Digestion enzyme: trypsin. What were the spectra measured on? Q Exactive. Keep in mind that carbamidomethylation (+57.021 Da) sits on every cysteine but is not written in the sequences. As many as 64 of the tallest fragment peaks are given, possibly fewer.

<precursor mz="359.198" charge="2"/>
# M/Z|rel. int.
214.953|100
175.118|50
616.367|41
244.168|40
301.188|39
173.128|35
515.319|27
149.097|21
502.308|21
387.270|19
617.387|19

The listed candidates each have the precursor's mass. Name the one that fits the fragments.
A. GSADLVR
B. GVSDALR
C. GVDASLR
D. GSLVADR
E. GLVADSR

Pick A, GSADLVR. Number of matched b and y ions: 3 for A, 1 for B, 1 for C, 1 for D and 1 for E.

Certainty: high
Marked peaks:
175.118,y1
387.270,y3
502.308,y4